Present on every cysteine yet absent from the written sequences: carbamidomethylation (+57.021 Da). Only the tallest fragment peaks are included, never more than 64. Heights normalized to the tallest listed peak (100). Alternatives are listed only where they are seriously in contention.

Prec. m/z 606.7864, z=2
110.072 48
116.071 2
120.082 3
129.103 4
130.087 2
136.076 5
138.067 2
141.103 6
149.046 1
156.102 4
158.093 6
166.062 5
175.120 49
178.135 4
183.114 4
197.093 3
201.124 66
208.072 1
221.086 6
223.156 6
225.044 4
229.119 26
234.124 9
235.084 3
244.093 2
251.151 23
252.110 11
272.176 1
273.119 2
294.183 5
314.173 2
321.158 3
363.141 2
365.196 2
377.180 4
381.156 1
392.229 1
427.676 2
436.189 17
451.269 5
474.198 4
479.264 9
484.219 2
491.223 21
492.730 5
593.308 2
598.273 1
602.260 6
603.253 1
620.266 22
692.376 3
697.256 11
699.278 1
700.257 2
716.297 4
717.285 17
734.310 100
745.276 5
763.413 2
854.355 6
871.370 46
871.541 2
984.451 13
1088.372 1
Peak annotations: 110.072: imm. H, 158.093: y1-NH3, 175.120: y1, 201.124: a2, 223.156: int LH-CO, 229.119: b2, 244.093: int NE, 251.151: int LH, 252.110: int HN, 273.119: y2-NH3, 363.141: int HNE-H2O, 365.196: int LHN, 377.180: y3, 381.156: int HNE, 427.676: y7-NH3 2+, 436.189: y7 2+, 451.269: a4, 474.198: y4-NH3, 479.264: b4, 484.219: y8-NH3 2+, 491.223: y4, 492.730: y8 2+, 593.308: b5, 598.273: precursor-NH3 2+, 602.260: y5-H2O, 620.266: y5, 716.297: y6-H2O, 717.285: y6-NH3, 734.310: y6, 871.370: y7, 984.451: y8
Likeliest peptide: DILHNENSDR [99%]
Modified residues: none
Precursor mass error: +4.3 ppm
Intensity explained: 82%
Protein match: Merlin (NF2, P35240)
Protein positions: 559-568
Residues the ladder does not order: D1-I2, S8-D9

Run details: Sample from Homo sapiens. Fragmentation = HCD.